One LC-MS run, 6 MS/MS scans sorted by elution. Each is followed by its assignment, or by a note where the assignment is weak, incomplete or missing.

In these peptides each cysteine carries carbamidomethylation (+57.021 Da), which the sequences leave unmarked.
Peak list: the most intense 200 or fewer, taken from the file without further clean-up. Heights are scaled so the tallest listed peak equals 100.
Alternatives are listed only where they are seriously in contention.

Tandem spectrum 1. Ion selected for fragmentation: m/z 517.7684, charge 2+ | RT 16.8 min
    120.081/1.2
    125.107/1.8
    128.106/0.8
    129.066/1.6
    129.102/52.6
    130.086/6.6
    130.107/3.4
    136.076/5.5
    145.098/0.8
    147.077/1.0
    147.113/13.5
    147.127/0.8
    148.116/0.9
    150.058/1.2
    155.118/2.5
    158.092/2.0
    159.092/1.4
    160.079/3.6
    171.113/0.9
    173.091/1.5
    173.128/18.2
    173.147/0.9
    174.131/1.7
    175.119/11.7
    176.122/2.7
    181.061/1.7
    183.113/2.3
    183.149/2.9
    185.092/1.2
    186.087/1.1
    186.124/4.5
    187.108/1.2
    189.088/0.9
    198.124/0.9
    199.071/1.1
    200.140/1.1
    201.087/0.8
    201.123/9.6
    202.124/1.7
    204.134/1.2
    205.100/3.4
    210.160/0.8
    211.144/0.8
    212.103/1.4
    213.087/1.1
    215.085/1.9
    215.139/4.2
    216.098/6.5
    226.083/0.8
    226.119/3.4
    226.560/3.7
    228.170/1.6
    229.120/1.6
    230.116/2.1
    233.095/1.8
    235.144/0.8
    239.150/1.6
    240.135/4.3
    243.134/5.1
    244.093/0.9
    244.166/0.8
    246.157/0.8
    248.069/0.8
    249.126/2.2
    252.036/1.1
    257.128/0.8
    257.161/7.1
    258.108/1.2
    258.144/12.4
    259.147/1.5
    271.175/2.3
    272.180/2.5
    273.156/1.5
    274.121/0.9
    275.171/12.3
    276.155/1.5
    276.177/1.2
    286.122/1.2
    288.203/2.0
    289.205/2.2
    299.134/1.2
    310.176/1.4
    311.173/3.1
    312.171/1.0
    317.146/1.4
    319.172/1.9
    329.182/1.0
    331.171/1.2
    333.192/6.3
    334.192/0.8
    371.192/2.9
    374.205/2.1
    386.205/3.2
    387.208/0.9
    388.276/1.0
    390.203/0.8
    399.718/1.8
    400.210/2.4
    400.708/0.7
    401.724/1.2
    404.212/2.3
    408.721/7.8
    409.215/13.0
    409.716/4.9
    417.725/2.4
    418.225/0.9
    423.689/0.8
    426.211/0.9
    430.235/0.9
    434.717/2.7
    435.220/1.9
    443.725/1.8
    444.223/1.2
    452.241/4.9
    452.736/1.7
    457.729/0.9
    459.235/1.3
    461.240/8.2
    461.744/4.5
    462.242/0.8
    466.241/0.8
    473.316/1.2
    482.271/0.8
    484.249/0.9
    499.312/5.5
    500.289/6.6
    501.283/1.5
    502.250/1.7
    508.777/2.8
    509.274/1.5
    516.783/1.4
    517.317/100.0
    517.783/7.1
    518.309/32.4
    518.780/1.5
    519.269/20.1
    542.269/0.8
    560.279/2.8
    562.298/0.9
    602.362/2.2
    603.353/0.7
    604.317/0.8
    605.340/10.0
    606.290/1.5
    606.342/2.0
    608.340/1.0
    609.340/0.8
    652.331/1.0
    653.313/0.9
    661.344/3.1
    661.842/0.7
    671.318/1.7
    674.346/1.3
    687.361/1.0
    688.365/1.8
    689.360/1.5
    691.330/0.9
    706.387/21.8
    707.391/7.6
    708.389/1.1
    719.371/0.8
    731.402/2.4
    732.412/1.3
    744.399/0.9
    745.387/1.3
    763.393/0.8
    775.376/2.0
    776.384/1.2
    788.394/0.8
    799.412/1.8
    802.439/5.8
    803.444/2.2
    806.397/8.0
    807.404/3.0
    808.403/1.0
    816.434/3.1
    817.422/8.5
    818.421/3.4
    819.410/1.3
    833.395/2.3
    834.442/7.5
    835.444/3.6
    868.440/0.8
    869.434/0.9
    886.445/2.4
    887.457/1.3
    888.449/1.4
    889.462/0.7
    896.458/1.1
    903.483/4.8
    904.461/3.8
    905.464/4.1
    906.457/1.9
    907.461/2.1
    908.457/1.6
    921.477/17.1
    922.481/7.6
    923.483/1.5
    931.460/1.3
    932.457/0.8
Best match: MTAEEAVRK
Confidence: more likely than not
Fragment assignments:
y1 147.113
y4 473.316
y5 602.362
y6 731.402
y7 802.439
y7++ 401.724
y8 903.483
b2 233.095
y1-H2O 129.102
y1-NH3 130.086
b2-H2O 215.085
b3-H2O 286.122
a2 205.100
y1-H2O isotope 130.107
y1 isotope 148.116
y6 isotope 732.412
y7 isotope 803.444

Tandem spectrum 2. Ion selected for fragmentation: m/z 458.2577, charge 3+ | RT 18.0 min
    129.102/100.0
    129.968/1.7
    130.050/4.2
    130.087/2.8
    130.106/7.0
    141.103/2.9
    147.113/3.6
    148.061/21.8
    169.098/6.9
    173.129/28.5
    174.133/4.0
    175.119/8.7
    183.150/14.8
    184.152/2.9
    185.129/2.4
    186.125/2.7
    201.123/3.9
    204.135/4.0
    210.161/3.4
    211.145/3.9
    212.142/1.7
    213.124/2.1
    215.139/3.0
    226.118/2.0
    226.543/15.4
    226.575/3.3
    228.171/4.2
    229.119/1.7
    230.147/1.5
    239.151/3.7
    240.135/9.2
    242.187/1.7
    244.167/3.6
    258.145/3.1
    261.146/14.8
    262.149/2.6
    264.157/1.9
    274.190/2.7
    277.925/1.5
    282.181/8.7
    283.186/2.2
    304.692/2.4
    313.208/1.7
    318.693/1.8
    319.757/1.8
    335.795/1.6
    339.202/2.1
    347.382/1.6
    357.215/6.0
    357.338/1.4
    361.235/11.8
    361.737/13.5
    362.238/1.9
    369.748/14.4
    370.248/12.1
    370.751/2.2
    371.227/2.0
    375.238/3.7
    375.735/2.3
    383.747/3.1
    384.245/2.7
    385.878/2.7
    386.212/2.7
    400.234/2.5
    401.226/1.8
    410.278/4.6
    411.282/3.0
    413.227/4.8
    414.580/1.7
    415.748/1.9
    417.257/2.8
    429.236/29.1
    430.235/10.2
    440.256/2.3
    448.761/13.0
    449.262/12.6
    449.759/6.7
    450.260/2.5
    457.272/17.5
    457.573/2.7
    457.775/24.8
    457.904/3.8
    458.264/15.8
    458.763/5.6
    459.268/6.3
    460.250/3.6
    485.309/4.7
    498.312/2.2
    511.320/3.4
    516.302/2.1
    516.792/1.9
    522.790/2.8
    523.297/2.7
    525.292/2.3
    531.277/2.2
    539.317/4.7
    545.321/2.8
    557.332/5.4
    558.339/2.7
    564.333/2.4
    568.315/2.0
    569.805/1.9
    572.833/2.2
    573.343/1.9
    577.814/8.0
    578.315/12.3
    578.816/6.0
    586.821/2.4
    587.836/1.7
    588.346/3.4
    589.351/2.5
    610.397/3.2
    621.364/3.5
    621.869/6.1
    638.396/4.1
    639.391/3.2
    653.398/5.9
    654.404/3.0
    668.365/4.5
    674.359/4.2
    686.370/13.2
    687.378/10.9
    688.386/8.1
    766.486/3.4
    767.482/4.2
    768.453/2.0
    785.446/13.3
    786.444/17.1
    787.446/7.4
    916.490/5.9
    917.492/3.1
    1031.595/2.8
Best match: SIQKELEQNKR
Confidence: more likely than not
Fragment assignments:
y1 175.119
y3 417.257
y4 545.321
y5 674.359
y7 916.490
y8++ 522.790
y9++ 586.821
b2 201.123
y3-NH3 400.234
y9-H2O++ 577.814
y9-NH3++ 578.315
b4-NH3 440.256
b5-H2O 568.315
a2 173.129
a2 isotope 174.133
y8++ isotope 523.297
y9-NH3++ isotope 578.816
y7 isotope 917.492

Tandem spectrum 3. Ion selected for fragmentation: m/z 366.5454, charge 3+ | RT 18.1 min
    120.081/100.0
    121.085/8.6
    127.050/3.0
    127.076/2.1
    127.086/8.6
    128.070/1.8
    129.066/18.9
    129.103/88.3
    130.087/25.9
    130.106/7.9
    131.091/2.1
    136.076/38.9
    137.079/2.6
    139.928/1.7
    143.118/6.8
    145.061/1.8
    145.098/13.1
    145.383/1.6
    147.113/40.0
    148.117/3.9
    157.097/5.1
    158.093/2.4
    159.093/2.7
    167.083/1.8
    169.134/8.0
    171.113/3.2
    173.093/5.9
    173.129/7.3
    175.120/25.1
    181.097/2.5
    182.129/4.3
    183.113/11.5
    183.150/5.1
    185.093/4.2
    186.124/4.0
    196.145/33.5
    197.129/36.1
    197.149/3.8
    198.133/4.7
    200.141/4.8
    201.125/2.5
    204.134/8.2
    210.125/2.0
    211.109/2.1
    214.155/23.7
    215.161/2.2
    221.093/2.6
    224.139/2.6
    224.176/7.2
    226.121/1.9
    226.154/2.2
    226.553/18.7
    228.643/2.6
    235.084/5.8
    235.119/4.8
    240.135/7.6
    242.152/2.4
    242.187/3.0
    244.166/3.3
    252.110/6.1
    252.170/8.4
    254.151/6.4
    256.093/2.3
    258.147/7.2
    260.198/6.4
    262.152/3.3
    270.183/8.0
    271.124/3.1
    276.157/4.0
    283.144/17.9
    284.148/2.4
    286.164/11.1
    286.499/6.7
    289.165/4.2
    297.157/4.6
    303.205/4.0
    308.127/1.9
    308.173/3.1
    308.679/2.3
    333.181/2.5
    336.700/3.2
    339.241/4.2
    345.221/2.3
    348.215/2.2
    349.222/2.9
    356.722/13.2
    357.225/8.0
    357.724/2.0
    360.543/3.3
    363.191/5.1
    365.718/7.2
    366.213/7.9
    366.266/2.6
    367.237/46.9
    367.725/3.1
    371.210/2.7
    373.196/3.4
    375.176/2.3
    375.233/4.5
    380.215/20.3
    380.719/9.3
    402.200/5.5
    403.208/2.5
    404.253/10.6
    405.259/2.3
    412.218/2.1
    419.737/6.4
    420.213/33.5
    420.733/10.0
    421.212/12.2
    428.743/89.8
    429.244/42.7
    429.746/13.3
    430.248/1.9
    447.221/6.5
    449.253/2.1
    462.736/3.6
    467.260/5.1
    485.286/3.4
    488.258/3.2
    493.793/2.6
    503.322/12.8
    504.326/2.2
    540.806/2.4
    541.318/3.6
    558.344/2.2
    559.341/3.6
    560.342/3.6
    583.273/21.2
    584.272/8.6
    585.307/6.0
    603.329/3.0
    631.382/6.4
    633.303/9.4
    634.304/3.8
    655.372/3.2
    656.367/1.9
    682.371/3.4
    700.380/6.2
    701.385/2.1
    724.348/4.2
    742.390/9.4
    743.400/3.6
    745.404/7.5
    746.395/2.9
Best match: QIPSNNLRR
Confidence: more likely than not
Fragment assignments:
y1 175.120
y4 558.344
y5++ 336.700
y6++ 380.215
y7++ 428.743
y7+++ 286.164
y8++ 485.286
b2 242.152
y1-NH3 158.093
y4-NH3 541.318
y5-NH3 655.372
y6-H2O++ 371.210
y7-H2O++ 419.737
b2-H2O 224.139
a2 214.155
precursor-H2O+++ 360.543
a2 isotope 215.161
y7+++ isotope 286.499
y6++ isotope 380.719
y7++ isotope 429.244
y7++ 2nd isotope 429.746
y7++ 3rd isotope 430.248

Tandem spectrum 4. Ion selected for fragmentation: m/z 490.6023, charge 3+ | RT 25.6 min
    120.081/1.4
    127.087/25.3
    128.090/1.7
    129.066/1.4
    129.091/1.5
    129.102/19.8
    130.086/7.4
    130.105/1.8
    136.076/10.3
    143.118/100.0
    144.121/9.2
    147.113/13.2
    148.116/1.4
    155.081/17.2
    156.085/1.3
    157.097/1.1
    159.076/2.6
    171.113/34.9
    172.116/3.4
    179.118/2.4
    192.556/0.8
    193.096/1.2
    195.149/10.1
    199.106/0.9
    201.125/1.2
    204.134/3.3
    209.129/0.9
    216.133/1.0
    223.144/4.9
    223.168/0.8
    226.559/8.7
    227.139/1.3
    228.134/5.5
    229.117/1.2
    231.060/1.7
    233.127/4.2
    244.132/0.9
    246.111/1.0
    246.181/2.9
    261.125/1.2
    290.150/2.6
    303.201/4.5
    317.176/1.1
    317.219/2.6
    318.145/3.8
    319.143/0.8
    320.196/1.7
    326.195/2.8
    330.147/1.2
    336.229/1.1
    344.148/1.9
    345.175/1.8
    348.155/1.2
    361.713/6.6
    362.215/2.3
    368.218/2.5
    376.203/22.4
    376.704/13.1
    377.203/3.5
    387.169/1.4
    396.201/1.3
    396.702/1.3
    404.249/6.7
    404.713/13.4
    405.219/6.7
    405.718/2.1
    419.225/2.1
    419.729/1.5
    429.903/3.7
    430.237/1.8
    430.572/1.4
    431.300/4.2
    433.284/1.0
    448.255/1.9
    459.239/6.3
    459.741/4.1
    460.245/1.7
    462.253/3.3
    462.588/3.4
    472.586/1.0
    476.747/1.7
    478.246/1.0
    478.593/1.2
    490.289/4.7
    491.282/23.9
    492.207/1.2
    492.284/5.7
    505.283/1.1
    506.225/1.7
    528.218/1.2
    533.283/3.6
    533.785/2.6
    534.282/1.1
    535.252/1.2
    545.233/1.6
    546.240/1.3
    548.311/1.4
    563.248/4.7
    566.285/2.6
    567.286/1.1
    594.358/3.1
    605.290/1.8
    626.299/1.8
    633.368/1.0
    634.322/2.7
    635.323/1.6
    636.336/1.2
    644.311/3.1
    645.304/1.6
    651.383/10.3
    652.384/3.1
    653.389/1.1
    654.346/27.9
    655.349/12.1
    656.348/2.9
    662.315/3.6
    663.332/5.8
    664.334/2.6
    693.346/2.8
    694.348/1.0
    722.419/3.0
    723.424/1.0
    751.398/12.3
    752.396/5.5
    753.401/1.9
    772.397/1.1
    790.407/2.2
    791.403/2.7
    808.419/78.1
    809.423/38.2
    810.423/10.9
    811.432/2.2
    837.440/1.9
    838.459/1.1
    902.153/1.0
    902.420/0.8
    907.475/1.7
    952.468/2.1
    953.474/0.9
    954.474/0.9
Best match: no confident match
Several fragments fit a peptide of similar m/z: AVGPYSSAVK, charge 2, m/z 489.77; its peaks: y1 147.113, b2 171.113, b3 228.134, y2 246.181, y3 317.219, y4 404.249, y5 491.282, y6 654.346, b7 662.315, y7 751.398, y8 808.419

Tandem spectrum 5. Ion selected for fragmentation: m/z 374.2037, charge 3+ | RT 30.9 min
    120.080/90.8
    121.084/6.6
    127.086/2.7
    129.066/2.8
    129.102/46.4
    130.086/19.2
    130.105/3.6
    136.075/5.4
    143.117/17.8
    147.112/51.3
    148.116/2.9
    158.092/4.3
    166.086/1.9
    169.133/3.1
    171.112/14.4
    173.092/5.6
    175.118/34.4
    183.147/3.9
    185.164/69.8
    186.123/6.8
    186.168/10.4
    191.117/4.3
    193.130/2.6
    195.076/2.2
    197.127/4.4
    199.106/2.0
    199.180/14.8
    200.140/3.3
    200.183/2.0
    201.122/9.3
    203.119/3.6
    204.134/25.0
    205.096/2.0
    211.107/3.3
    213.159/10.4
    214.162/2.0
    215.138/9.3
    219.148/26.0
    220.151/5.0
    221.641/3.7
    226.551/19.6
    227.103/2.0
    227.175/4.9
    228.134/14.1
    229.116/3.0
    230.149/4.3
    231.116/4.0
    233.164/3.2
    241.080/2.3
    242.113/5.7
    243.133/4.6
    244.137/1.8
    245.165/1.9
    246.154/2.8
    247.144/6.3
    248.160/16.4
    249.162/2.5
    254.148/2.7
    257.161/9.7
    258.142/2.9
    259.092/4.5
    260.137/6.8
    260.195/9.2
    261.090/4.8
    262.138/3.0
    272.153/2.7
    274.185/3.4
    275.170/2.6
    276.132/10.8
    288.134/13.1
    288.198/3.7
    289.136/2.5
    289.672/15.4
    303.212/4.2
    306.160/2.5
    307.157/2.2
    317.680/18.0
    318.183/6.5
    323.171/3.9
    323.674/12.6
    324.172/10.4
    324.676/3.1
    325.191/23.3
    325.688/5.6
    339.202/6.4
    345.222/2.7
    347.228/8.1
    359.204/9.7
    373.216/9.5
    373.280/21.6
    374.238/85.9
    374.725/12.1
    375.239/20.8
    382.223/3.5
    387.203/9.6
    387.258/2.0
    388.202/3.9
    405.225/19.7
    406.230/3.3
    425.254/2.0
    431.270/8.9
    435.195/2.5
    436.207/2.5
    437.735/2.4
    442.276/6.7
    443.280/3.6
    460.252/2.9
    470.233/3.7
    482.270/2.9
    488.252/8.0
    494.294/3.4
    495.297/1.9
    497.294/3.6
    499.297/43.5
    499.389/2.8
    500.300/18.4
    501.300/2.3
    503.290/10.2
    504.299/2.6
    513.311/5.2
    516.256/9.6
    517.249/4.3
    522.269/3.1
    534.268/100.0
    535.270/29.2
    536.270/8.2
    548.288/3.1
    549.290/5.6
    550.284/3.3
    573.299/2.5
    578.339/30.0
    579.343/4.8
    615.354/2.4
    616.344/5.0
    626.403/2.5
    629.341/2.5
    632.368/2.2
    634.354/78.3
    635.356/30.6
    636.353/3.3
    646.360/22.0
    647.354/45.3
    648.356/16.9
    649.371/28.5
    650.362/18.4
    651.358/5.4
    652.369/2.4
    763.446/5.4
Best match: VEELFEARK
Confidence: about even
Fragment assignments:
y1 147.112
y2 303.212
y4 503.290
y5 650.362
y5++ 325.688
y6 763.446
y6++ 382.223
b2 229.116
y1-H2O 129.102
y1-NH3 130.086
y7-H2O++ 437.735
b2-H2O 211.107
a2 201.122
imm. F 120.080
imm. F isotope 121.084
y1-H2O isotope 130.105
y1 isotope 148.116
Probable co-eluting peptide: VFGPVAR, charge 2, m/z 373.22; its peaks: y1 175.118, y2 246.154, b2 247.144, y3 345.222, y4 442.276, y5 499.297, y6 646.360

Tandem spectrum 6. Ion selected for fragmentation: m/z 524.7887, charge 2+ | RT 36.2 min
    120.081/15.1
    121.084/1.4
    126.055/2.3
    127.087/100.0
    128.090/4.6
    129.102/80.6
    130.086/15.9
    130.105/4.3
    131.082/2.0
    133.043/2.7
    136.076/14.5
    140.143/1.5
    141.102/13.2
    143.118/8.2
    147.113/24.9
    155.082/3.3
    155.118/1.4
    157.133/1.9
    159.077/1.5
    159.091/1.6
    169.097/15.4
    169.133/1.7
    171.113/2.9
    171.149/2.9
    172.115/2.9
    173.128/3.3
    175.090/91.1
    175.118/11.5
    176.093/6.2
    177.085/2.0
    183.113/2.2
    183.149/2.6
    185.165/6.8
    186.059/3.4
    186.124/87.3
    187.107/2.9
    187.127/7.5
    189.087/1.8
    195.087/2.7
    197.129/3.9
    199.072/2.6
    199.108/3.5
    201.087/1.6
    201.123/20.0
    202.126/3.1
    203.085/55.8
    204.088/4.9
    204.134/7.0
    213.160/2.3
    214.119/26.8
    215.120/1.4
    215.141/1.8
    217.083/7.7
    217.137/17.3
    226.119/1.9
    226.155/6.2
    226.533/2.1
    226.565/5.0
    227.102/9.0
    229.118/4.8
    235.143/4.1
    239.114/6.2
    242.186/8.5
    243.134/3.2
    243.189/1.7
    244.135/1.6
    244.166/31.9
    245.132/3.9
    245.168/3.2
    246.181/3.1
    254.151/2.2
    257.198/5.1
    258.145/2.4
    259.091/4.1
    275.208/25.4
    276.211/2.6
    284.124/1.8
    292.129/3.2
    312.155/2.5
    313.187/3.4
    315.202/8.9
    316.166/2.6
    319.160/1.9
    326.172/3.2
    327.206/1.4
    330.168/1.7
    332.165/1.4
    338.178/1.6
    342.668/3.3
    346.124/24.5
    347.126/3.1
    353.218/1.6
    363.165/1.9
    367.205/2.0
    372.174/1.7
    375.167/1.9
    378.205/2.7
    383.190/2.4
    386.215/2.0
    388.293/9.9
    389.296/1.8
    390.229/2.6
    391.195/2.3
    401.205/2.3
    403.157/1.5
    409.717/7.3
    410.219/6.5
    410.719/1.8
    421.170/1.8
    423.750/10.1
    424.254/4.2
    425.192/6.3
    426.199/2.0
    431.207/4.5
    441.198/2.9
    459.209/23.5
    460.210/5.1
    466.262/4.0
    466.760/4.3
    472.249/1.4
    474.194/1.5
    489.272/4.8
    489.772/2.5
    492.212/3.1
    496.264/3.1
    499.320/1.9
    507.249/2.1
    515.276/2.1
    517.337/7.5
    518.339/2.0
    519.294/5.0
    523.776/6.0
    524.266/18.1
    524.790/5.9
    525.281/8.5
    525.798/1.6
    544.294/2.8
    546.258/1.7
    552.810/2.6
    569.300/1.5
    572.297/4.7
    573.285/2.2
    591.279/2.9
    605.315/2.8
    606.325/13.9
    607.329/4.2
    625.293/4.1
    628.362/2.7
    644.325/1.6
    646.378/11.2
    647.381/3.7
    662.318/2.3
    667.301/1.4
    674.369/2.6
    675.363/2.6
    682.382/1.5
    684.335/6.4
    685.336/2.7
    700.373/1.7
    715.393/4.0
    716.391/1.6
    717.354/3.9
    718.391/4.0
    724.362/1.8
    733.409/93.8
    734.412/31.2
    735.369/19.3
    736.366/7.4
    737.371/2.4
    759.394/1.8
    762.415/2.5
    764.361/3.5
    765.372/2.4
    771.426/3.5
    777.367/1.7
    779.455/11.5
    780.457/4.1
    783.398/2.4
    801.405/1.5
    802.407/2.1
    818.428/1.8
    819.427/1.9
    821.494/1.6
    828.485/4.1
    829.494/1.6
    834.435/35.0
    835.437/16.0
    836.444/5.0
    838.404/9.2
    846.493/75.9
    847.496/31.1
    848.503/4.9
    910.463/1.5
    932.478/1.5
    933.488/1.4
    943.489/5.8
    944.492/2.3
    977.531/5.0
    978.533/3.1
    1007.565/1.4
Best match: TIVESGFAPK
Confidence: highly likely
Mods: none; Matched intensity: 20%; From protein: DUF47 family protein (ENL60_02410, A0A7V4NDP5); Position in protein: 143-152; Species: Fervidobacterium pennivorans
Fragment assignments:
y1 147.113
y2 244.166
y3 315.202
y5 519.294
y6 606.325
y7 735.369
y8 834.435
b2 215.141
y1-H2O 129.102
y1-NH3 130.086
y2-H2O 226.155
y7-H2O 717.354
b2-H2O 197.129
precursor++ 524.790
imm. F 120.081
imm. F isotope 121.084
y1-H2O isotope 130.105
y2 isotope 245.168
y6 isotope 607.329
y7 isotope 736.366
y7 2nd isotope 737.371
y8 isotope 835.437
y8 2nd isotope 836.444

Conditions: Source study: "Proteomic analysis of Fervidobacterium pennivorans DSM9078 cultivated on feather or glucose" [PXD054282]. Species: Fervidobacterium pennivorans DSM 9078. The sample: strain: DSM 9078; genome: CP003260. Proteins were digested with trypsin. What were the spectra measured on? Orbitrap Exploris 480.